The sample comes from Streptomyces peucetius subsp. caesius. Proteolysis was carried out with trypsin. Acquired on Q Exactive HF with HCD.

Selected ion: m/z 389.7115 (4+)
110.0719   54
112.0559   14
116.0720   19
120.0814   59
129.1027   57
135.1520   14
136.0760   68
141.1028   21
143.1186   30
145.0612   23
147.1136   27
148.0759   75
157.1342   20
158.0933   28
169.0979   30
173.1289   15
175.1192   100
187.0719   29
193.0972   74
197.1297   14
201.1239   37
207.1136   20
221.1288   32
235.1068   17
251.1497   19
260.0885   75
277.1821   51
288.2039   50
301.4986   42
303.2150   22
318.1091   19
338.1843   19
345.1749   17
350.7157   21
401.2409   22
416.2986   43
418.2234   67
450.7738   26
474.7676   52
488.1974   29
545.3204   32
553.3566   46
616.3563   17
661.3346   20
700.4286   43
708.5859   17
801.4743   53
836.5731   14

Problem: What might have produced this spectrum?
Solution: SGDIDPAVTFHLKR
Confidence in the match: firm
Other possibilities: none

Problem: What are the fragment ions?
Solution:
y1 +R 175.12
y2 +K 303.22
y3 +L 416.30
y4 +H 553.36
y4 2+ 277.18
y5 +F 700.43
y5 2+ 350.72
y6 +T 801.47
y6 2+ 401.24
y7 2+ +V 450.77
b2 +SG 145.06
b3 +D 260.09
b5 +ID 488.20
y1-NH3 158.09
int PA-CO 141.10
int PA 169.10
int VT-CO 173.13
int VT 201.12
int HL 251.15
H immonium 110.07
F immonium 120.08

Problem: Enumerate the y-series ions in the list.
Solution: y1, y2, y3, y4, y5, y6 and y7.

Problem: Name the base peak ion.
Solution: m/z 175.1192: y1, the last residue (R), charge 1+.